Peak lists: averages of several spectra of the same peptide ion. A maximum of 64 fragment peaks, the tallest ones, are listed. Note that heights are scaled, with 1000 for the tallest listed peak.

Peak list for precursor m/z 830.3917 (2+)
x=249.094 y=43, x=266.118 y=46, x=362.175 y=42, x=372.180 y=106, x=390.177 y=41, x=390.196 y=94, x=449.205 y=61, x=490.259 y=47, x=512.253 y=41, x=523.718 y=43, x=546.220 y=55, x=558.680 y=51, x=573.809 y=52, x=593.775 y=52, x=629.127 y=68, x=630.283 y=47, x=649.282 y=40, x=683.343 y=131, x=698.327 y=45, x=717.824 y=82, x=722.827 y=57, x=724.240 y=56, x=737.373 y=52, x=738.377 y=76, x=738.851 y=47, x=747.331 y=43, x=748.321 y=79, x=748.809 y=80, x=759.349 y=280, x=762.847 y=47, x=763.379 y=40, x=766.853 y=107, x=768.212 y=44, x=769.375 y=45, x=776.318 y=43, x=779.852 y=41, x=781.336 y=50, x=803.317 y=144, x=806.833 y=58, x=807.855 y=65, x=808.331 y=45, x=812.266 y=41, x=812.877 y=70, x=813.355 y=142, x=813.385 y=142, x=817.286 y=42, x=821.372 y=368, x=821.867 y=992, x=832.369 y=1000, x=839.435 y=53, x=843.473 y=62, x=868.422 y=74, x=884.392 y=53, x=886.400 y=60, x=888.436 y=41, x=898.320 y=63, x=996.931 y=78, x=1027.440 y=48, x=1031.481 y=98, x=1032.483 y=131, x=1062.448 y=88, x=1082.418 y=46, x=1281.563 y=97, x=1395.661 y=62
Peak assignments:
390.20  y3
747.33  y6
884.39  y7
1031.48  y8
1281.56  y10
266.12  b2
372.18  y3-H2O
249.09  b2-NH3
362.18  b3-NH3
449.21  b4-NH3
759.35  b6-NH3
748.32  b12-H2O^2+
748.81  b12-NH3^2+
821.37  parent-H2O^2+
821.87  parent-NH3^2+
Interpretation: QHISYFHEIDQDK [firm, 99%]
Modified residues: none | Theoretical neutral mass: 1658.7689 Da | Share of listed intensity explained: 38% | Stretches of unproven order: Q1-H2, S4-Y5, E8-D10, Q11-K13

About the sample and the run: Species sampled: Zea mays. Fragmentation technique: CID.